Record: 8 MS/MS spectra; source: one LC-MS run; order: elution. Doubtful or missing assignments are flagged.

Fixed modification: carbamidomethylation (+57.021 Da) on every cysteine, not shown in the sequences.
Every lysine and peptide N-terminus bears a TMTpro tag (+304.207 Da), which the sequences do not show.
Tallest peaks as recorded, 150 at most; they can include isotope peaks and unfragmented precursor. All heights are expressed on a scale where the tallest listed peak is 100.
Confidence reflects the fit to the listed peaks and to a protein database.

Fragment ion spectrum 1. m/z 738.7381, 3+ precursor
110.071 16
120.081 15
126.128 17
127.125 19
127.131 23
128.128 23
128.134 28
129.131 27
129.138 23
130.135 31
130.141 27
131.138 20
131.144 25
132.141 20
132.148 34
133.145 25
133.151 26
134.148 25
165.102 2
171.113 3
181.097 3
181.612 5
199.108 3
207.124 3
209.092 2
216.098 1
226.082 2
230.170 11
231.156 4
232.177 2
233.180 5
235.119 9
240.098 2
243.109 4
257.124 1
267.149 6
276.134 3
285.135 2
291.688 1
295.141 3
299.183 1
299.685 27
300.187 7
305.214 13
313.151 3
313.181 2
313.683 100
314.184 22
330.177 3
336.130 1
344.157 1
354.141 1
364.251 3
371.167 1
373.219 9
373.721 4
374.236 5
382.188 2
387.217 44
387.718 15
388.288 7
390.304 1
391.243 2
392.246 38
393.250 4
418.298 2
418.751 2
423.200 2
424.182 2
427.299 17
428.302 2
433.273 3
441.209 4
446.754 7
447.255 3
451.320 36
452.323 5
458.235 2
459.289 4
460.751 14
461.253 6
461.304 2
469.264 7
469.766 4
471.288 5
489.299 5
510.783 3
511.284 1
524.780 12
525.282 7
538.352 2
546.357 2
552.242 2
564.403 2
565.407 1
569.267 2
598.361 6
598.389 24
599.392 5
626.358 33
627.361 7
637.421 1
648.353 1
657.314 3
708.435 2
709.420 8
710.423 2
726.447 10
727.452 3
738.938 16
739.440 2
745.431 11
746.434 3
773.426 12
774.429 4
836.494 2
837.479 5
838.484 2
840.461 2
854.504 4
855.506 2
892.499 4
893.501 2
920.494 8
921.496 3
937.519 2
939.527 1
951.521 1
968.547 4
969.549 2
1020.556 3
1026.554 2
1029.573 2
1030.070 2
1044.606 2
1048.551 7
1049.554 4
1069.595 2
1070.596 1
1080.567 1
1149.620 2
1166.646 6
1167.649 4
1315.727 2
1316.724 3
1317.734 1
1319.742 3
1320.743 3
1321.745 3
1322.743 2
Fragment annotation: [(110.071, "immonium H"), (120.081, "immonium F"), (126.128, "reporter ion"), (127.125, "reporter ion"), (127.131, "reporter ion"), (128.128, "reporter ion"), (128.134, "reporter ion"), (129.131, "reporter ion"), (129.138, "reporter ion"), (130.135, "reporter ion"), (130.141, "reporter ion"), (131.138, "reporter ion"), (131.144, "reporter ion"), (132.141, "reporter ion"), (132.148, "reporter ion"), (133.145, "reporter ion"), (133.151, "reporter ion"), (134.148, "reporter ion"), (171.113, "PT-28 internal"), (181.097, "PT-18 internal"), (199.108, "PT internal"), (207.124, "PH-28 internal"), (216.098, "TN internal"), (235.119, "PH internal"), (243.109, "NQ internal"), (257.124, "QQ internal"), (276.134, "FQ internal"), (285.135, "HF internal"), (295.141, "PTN-18 internal"), (305.214, "whole tag"), (313.151, "PTN internal"), (313.683, "b3^2"), (314.184, "b3^2 13C"), (344.157, "TNQ internal"), (364.251, "a1"), (371.167, "NQQ internal"), (382.188, "PHF internal"), (387.217, "b4^2"), (387.718, "b4^2 13C"), (392.246, "b1"), (393.250, "b1 13C"), (423.200, "FFQ internal"), (441.209, "QPTN internal"), (451.320, "y1"), (452.323, "y1 13C"), (460.751, "b5^2"), (461.253, "b5^2 13C"), (461.304, "a2"), (471.288, "b2-18"), (489.299, "b2"), (524.780, "b6^2"), (525.282, "b6^2 13C"), (569.267, "PTNQQ internal"), (598.361, "a3"), (598.389, "y2"), (599.392, "y2 13C"), (626.358, "b3"), (627.361, "b3 13C"), (657.314, "PHFFQ internal"), (708.435, "y3-18"), (709.420, "y3-17"), (710.423, "y3-17 13C"), (726.447, "y3"), (727.452, "y3 13C"), (745.431, "a4"), (746.434, "a4 13C"), (773.426, "b4"), (774.429, "b4 13C"), (836.494, "y4-18"), (837.479, "y4-17"), (838.484, "y4-17 13C"), (854.504, "y4"), (855.506, "y4 13C"), (892.499, "a5"), (893.501, "a5 13C"), (920.494, "b5"), (921.496, "b5 13C"), (951.521, "y5-17"), (968.547, "y5"), (969.549, "y5 13C"), (1020.556, "a6"), (1048.551, "b6"), (1049.554, "b6 13C"), (1069.595, "y6"), (1070.596, "y6 13C"), (1149.620, "y7-17"), (1166.646, "y7"), (1167.649, "y7 13C")]
Proposed peptides:
1. SPHFFQPTNQQFK, near certain
PTMs: only the fixed ones
Theoretical neutral mass: 2213.1879 Da
Organism: Homo sapiens

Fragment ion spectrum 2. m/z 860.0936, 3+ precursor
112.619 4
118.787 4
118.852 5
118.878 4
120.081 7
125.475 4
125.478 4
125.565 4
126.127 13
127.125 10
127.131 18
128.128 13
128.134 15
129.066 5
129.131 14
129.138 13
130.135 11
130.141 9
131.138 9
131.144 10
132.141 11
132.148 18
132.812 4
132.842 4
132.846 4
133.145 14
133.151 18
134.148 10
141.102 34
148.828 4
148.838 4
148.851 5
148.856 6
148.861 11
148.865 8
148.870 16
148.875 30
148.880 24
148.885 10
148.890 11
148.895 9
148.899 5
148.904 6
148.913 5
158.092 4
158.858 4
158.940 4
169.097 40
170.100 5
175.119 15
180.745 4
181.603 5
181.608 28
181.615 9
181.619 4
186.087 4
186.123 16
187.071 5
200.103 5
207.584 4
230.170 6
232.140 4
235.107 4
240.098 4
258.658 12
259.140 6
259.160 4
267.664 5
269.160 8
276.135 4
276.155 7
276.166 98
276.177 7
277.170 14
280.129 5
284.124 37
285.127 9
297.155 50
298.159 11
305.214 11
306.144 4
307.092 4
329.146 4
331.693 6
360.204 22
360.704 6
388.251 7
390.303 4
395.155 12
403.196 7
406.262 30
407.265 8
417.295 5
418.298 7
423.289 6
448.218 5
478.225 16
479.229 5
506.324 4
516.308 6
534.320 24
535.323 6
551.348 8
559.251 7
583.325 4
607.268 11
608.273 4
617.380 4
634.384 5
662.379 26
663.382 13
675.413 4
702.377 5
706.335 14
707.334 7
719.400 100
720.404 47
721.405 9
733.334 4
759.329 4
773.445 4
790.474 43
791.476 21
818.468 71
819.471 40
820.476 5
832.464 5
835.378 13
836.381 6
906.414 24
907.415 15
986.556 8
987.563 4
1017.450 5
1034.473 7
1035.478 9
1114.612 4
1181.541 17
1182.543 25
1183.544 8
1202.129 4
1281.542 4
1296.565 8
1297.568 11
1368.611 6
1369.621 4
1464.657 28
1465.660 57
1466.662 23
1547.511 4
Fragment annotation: [(120.081, "immonium F"), (126.127, "reporter ion"), (127.125, "reporter ion"), (127.131, "reporter ion"), (128.128, "reporter ion"), (128.134, "reporter ion"), (129.131, "reporter ion"), (129.138, "reporter ion"), (130.135, "reporter ion"), (130.141, "reporter ion"), (131.138, "reporter ion"), (131.144, "reporter ion"), (132.141, "reporter ion"), (132.148, "reporter ion"), (133.145, "reporter ion"), (133.151, "reporter ion"), (134.148, "reporter ion"), (141.102, "PA-28 internal"), (158.092, "y1-17"), (169.097, "PA internal"), (170.100, "PA internal 13C"), (175.119, "y1"), (186.087, "QG internal"), (187.071, "AD internal"), (200.103, "AQ internal"), (259.140, "y2-17"), (276.135, "FQ internal"), (276.166, "y2"), (277.170, "y2 13C"), (284.124, "PAD internal"), (285.127, "PAD internal 13C"), (297.155, "PAQ internal"), (298.159, "PAQ internal 13C"), (305.214, "whole tag"), (329.146, "QAE internal"), (406.262, "b1"), (407.265, "b1 13C"), (478.225, "y4"), (479.229, "y4 13C"), (506.324, "a2"), (516.308, "b2-18"), (534.320, "b2"), (535.323, "b2 13C"), (559.251, "PADFQ internal"), (607.268, "y5"), (608.273, "y5 13C"), (634.384, "a3"), (662.379, "b3"), (663.382, "b3 13C"), (702.377, "b4-17"), (706.335, "y6"), (707.334, "y6 13C"), (719.400, "b4"), (720.404, "b4 13C"), (721.405, "b4 13C2"), (790.474, "a5"), (791.476, "a5 13C"), (818.468, "b5"), (819.471, "b5 13C"), (820.476, "b5 13C2"), (835.378, "y7"), (836.381, "y7 13C"), (906.414, "y8"), (907.415, "y8 13C"), (986.556, "b7"), (987.563, "b7 13C"), (1017.450, "y9-17"), (1034.473, "y9"), (1035.478, "y9 13C"), (1114.612, "b8"), (1181.541, "y10"), (1296.565, "y11"), (1297.568, "y11 13C"), (1464.657, "y13")]
Proposed peptides:
1. TQQGVPAQPADFQAEVESDTR, near certain
PTMs: only the fixed ones
Theoretical neutral mass: 2577.2632 Da
Organism: Homo sapiens

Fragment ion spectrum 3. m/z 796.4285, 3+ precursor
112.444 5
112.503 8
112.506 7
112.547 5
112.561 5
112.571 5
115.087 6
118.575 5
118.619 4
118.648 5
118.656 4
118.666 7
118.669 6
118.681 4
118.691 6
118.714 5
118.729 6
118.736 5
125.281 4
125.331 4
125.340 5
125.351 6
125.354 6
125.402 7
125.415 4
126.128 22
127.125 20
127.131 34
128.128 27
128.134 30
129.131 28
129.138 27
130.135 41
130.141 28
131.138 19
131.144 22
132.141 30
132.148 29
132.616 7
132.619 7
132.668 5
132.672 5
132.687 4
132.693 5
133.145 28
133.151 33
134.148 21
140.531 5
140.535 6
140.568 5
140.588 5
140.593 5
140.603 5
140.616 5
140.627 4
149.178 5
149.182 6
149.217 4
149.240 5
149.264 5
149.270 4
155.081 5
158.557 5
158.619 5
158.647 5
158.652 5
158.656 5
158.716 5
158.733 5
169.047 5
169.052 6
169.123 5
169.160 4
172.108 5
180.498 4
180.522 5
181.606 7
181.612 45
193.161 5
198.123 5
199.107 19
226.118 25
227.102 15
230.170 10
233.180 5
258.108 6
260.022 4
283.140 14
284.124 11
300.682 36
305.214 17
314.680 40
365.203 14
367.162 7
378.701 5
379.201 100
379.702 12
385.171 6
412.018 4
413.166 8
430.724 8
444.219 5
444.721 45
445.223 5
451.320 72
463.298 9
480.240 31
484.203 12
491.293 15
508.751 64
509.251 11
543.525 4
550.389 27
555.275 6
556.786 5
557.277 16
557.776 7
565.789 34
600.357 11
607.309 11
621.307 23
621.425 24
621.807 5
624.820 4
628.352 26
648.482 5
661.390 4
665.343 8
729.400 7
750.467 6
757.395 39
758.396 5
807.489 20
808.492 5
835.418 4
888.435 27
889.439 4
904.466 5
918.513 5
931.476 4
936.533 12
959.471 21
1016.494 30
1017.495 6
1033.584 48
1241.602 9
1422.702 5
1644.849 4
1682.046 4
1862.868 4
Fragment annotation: [(126.128, "reporter ion"), (127.125, "reporter ion"), (127.131, "reporter ion"), (128.128, "reporter ion"), (128.134, "reporter ion"), (129.131, "reporter ion"), (129.138, "reporter ion"), (130.135, "reporter ion"), (130.141, "reporter ion"), (131.138, "reporter ion"), (131.144, "reporter ion"), (132.141, "reporter ion"), (132.148, "reporter ion"), (133.145, "reporter ion"), (133.151, "reporter ion"), (134.148, "reporter ion"), (155.081, "GP internal"), (198.123, "PQ-28 internal"), (199.107, "PE-28 internal"), (226.118, "PQ internal"), (227.102, "PE internal"), (258.108, "GEA internal"), (283.140, "GPQ internal"), (284.124, "PEG internal"), (305.214, "whole tag"), (314.680, "b2^2"), (379.201, "b3^2"), (379.702, "b3^2 13C"), (413.166, "PEGE internal"), (444.721, "b4^2"), (445.223, "b4^2 13C"), (451.320, "y1"), (463.298, "a1"), (480.240, "b5^2"), (484.203, "PEGEA internal"), (491.293, "b1"), (508.751, "b6^2"), (509.251, "b6^2 13C"), (550.389, "y2"), (557.277, "b7^2"), (557.776, "b7^2 13C"), (600.357, "a2"), (621.307, "b8^2"), (621.425, "y3"), (621.807, "b8^2 13C"), (628.352, "b2"), (729.400, "a3"), (750.467, "y4"), (757.395, "b3"), (758.396, "b3 13C"), (807.489, "y5"), (808.492, "y5 13C"), (888.435, "b4"), (889.439, "b4 13C"), (918.513, "y6-18"), (931.476, "a5"), (936.533, "y6"), (959.471, "b5"), (1016.494, "b6"), (1017.495, "b6 13C"), (1033.584, "y7"), (1241.602, "b8")]
Proposed peptides:
1. WHEMAGPQLPEGEAVK, near certain
PTMs: only the fixed ones
Theoretical neutral mass: 2386.2600 Da
Organism: Homo sapiens

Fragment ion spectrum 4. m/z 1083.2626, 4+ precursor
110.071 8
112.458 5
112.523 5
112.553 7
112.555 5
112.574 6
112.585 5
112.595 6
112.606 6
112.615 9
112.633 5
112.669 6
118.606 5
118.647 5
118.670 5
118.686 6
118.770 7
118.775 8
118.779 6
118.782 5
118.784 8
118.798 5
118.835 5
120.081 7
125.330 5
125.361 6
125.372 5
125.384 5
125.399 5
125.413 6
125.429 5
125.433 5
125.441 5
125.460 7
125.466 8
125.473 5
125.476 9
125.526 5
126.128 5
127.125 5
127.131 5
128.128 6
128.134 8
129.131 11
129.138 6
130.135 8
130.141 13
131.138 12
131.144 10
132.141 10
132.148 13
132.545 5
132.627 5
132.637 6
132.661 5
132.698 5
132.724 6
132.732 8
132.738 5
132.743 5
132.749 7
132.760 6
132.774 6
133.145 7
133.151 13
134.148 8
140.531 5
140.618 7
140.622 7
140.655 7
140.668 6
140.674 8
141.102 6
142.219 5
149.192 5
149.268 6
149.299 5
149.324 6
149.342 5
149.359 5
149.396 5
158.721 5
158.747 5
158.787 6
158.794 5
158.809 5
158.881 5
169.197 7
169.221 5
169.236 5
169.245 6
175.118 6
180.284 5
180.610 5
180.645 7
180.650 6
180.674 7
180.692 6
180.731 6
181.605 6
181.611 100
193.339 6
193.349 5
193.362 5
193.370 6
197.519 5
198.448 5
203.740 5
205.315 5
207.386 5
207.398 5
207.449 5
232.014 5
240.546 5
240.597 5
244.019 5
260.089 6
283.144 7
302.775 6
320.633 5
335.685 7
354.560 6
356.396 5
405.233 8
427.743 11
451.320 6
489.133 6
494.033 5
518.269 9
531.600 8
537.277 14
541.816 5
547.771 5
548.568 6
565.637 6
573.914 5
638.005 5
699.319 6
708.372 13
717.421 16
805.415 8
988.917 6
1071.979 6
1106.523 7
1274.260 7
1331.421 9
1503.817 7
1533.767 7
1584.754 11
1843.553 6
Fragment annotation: [(110.071, "immonium H"), (120.081, "immonium F"), (126.128, "reporter ion"), (127.125, "reporter ion"), (127.131, "reporter ion"), (128.128, "reporter ion"), (128.134, "reporter ion"), (129.131, "reporter ion"), (129.138, "reporter ion"), (130.135, "reporter ion"), (130.141, "reporter ion"), (131.138, "reporter ion"), (131.144, "reporter ion"), (132.141, "reporter ion"), (132.148, "reporter ion"), (133.145, "reporter ion"), (133.151, "reporter ion"), (134.148, "reporter ion"), (175.118, "y1"), (427.743, "b5^2"), (518.269, "y5"), (537.277, "b12^3"), (708.372, "b10^2"), (717.421, "b4"), (805.415, "b12^2"), (1106.523, "y10"), (1584.754, "y14")]
Proposed peptides:
1. GINQHVQNGYHGIVMNNFECEPAFYTCVEVTAGNR, toss-up

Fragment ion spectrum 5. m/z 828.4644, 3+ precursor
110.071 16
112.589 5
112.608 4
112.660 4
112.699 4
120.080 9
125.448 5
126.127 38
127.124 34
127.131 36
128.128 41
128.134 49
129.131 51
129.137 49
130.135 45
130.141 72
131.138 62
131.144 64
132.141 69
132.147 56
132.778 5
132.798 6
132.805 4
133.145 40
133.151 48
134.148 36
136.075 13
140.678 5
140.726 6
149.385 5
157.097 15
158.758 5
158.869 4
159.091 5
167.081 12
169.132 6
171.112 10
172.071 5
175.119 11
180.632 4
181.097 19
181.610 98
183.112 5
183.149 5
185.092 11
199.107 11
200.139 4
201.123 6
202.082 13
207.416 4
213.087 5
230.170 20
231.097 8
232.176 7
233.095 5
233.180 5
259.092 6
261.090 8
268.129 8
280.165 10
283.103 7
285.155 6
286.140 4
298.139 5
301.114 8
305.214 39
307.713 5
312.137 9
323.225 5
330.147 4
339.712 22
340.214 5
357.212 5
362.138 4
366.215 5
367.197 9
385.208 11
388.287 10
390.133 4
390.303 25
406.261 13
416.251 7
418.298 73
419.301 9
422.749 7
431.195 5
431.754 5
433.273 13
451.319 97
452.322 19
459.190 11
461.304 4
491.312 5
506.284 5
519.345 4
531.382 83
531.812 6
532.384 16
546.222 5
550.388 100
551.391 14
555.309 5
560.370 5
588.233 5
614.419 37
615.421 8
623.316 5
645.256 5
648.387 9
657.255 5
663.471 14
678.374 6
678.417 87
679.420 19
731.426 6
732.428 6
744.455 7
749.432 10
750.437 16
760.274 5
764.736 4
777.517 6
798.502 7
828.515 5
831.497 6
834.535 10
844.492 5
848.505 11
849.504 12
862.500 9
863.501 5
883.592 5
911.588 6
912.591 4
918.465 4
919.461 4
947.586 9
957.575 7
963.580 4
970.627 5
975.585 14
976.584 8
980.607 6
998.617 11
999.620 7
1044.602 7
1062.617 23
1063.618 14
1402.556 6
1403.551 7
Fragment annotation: [(126.127, "reporter ion"), (127.124, "reporter ion"), (127.131, "reporter ion"), (128.128, "reporter ion"), (128.134, "reporter ion"), (129.131, "reporter ion"), (129.137, "reporter ion"), (130.135, "reporter ion"), (130.141, "reporter ion"), (131.138, "reporter ion"), (131.144, "reporter ion"), (132.141, "reporter ion"), (132.147, "reporter ion"), (133.145, "reporter ion"), (133.151, "reporter ion"), (134.148, "reporter ion"), (157.097, "PS-28 internal"), (167.081, "PS-18 internal"), (171.112, "PT-28 internal"), (172.071, "GN internal"), (181.097, "PT-18 internal"), (183.112, "SL-18 internal"), (185.092, "PS internal"), (199.107, "PT internal"), (201.123, "SL internal"), (231.097, "EE-28 internal"), (233.095, "TM internal"), (259.092, "EE internal"), (261.090, "ME internal"), (268.129, "SPT-18 internal"), (283.103, "EGN-18 internal"), (285.155, "GNI internal"), (286.140, "SPT internal"), (301.114, "EGN internal"), (305.214, "whole tag"), (312.137, "PTM-18 internal"), (330.147, "PTM internal"), (362.138, "TME internal"), (385.208, "PSLS internal"), (390.133, "MEE internal"), (390.303, "a1"), (418.298, "b1"), (419.301, "b1 13C"), (451.319, "y1"), (452.322, "y1 13C"), (459.190, "PTME internal"), (531.382, "b2"), (532.384, "b2 13C"), (550.388, "y2"), (551.391, "y2 13C"), (588.233, "PTMEE internal"), (614.419, "b3-64"), (615.421, "b3-64 13C"), (645.256, "PTMEEG internal"), (663.471, "y3"), (678.417, "b3"), (679.420, "b3 13C"), (777.517, "y4"), (798.502, "b5-64"), (834.535, "y5"), (844.492, "b5-18"), (862.500, "b5"), (863.501, "b5 13C"), (911.588, "b6-64"), (912.591, "b6-64 13C"), (947.586, "a6"), (957.575, "b6-18"), (963.580, "y6"), (975.585, "b6"), (976.584, "b6 13C"), (998.617, "b7-64"), (999.620, "b7-64 13C"), (1044.602, "b7-18"), (1062.617, "b7"), (1063.618, "b7 13C")]
Proposed peptides:
1. ILM[+15.9949]PSLSPTMEEGNIVK, near certain
PTMs: oxidation on M3
Theoretical neutral mass: 2482.3672 Da
Organism: Homo sapiens

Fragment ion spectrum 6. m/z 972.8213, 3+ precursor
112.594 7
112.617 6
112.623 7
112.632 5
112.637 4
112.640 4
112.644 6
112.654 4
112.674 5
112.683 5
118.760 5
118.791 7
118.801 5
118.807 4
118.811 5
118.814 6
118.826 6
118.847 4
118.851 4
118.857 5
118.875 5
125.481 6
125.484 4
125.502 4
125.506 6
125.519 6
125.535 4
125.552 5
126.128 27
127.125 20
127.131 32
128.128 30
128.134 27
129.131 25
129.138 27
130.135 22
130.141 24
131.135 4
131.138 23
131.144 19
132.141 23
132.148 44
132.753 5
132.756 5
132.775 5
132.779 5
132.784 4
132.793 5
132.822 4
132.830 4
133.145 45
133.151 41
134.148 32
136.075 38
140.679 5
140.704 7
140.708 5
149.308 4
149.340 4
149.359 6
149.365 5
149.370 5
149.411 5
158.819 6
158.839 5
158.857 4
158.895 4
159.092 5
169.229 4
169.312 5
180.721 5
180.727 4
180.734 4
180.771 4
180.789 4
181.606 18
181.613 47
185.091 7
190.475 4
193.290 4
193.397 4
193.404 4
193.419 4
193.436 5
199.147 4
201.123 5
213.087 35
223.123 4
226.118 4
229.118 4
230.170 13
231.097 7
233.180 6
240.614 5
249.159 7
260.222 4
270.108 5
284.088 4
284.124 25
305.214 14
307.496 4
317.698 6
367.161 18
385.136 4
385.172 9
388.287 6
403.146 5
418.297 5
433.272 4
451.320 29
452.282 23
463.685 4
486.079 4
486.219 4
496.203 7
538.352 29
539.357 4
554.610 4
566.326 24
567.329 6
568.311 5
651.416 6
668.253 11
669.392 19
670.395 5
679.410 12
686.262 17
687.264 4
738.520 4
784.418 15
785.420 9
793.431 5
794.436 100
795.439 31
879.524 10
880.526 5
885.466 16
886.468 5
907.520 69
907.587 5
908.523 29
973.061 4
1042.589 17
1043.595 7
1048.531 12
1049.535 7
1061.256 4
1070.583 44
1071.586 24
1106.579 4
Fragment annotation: [(126.128, "reporter ion"), (127.125, "reporter ion"), (127.131, "reporter ion"), (128.128, "reporter ion"), (128.134, "reporter ion"), (129.131, "reporter ion"), (129.138, "reporter ion"), (130.135, "reporter ion"), (130.141, "reporter ion"), (131.135, "reporter ion"), (131.138, "reporter ion"), (131.144, "reporter ion"), (132.141, "reporter ion"), (132.148, "reporter ion"), (133.145, "reporter ion"), (133.151, "reporter ion"), (134.148, "reporter ion"), (136.075, "immonium Y"), (185.091, "PD-28 internal"), (201.123, "LD-28 internal"), (213.087, "PD internal"), (229.118, "LD internal"), (231.097, "TE internal"), (284.124, "PDA internal"), (305.214, "whole tag"), (385.172, "PDAT internal"), (403.146, "TEGD internal"), (451.320, "y1"), (452.282, "b1"), (538.352, "y2"), (539.357, "y2 13C"), (566.326, "b2"), (567.329, "b2 13C"), (651.416, "a3"), (669.392, "y3"), (670.395, "y3 13C"), (679.410, "b3"), (784.418, "y4"), (785.420, "y4 13C"), (794.436, "b4"), (795.439, "b4 13C"), (879.524, "a5"), (880.526, "a5 13C"), (885.466, "y5"), (886.468, "y5 13C"), (907.520, "b5"), (908.523, "b5 13C"), (1042.589, "a6"), (1043.595, "a6 13C"), (1048.531, "y6"), (1049.535, "y6 13C"), (1070.583, "b6"), (1071.586, "b6 13C")]
Proposed peptides:
1. FNLDLYPDATEGDLYTDMSK, near certain
PTMs: only the fixed ones
Theoretical neutral mass: 2915.4396 Da
Organism: Homo sapiens

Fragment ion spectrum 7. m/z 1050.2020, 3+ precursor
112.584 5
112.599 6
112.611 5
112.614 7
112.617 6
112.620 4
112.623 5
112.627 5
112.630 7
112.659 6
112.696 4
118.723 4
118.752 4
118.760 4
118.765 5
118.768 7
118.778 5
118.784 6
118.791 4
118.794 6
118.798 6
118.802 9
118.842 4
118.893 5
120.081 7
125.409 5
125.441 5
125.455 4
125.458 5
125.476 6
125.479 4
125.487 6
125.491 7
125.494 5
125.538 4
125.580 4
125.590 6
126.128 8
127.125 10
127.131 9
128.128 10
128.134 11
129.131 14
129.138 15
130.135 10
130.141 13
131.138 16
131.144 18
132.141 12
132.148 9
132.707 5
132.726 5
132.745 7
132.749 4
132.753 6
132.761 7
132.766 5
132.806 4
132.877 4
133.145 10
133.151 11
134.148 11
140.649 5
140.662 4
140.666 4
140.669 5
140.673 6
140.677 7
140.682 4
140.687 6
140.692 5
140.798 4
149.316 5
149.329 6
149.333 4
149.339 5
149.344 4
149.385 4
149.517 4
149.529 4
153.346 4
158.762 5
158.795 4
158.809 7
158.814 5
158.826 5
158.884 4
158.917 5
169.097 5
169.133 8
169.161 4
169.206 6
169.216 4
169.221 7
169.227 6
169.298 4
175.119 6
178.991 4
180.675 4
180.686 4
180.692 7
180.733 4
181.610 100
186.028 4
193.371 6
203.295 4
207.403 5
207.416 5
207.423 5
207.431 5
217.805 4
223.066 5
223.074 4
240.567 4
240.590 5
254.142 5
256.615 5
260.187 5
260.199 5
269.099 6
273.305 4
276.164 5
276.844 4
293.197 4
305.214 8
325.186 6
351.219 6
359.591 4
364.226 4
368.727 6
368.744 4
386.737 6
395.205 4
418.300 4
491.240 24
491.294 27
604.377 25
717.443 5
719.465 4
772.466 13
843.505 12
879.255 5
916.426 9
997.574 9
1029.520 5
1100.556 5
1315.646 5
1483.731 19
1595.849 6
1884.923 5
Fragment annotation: [(120.081, "immonium F"), (126.128, "reporter ion"), (127.125, "reporter ion"), (127.131, "reporter ion"), (128.128, "reporter ion"), (128.134, "reporter ion"), (129.131, "reporter ion"), (129.138, "reporter ion"), (130.135, "reporter ion"), (130.141, "reporter ion"), (131.138, "reporter ion"), (131.144, "reporter ion"), (132.141, "reporter ion"), (132.148, "reporter ion"), (133.145, "reporter ion"), (133.151, "reporter ion"), (134.148, "reporter ion"), (175.119, "y1"), (305.214, "whole tag"), (491.240, "y4"), (491.294, "b1"), (604.377, "b2"), (772.466, "b4"), (843.505, "b5"), (916.426, "y9-64"), (997.574, "b7-18"), (1029.520, "y10-64"), (1100.556, "y11-64"), (1315.646, "y14-64"), (1483.731, "y16-64")]
Proposed peptides:
1. WLPAAATFPVQDPASGAALGM[+15.9949]VADCGVR, toss-up

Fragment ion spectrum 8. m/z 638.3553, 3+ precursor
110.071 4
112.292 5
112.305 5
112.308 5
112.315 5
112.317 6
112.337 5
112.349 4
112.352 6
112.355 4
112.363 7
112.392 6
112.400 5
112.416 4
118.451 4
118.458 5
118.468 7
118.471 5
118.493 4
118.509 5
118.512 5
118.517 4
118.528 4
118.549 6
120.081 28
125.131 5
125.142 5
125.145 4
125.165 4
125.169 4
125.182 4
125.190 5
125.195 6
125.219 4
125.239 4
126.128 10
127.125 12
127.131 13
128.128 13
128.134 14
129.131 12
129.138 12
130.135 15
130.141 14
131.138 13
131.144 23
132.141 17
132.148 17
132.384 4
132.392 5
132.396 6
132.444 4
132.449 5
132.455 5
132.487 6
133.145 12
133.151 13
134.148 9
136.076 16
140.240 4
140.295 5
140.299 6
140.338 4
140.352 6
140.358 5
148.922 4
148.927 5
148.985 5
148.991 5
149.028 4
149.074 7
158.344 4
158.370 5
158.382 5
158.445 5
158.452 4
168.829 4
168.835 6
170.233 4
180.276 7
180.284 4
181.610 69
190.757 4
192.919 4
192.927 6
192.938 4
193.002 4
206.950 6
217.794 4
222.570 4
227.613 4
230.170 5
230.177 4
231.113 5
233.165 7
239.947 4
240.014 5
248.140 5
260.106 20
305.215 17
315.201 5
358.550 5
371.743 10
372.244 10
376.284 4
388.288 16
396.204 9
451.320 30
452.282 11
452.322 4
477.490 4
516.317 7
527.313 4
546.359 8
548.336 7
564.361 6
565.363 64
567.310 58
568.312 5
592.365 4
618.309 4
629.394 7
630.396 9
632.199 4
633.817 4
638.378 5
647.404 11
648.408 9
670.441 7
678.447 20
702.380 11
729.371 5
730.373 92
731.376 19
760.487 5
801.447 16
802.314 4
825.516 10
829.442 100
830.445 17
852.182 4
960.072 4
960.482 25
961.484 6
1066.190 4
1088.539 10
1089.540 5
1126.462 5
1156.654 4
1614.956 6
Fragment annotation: [(120.081, "immonium F"), (126.128, "reporter ion"), (127.125, "reporter ion"), (127.131, "reporter ion"), (128.128, "reporter ion"), (128.134, "reporter ion"), (129.131, "reporter ion"), (129.138, "reporter ion"), (130.135, "reporter ion"), (130.141, "reporter ion"), (131.138, "reporter ion"), (131.144, "reporter ion"), (132.141, "reporter ion"), (132.148, "reporter ion"), (133.145, "reporter ion"), (133.151, "reporter ion"), (134.148, "reporter ion"), (136.076, "immonium Y"), (260.106, "MQ internal"), (305.215, "whole tag"), (451.320, "y1"), (452.282, "b1"), (452.322, "y1 13C"), (548.336, "y2-17"), (565.363, "y2"), (567.310, "b2"), (568.312, "b2 13C"), (678.447, "y3"), (702.380, "a3"), (730.373, "b3"), (731.376, "b3 13C"), (801.447, "a4"), (825.516, "y4"), (829.442, "b4"), (830.445, "b4 13C"), (960.482, "b5"), (961.484, "b5 13C"), (1088.539, "b6"), (1089.540, "b6 13C")]
Proposed peptides:
1. FDYVMQFLNK, near certain
PTMs: only the fixed ones
Theoretical neutral mass: 1912.0414 Da
Organism: Homo sapiens

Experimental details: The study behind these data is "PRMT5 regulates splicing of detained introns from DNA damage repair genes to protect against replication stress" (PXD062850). The material is from Homo sapiens. Conditions of this sample: material: Merkel cell carcinoma cells. Proteins were cut into peptides with trypsin. Fragmentation by HCD; spectra measured on Orbitrap Eclipse.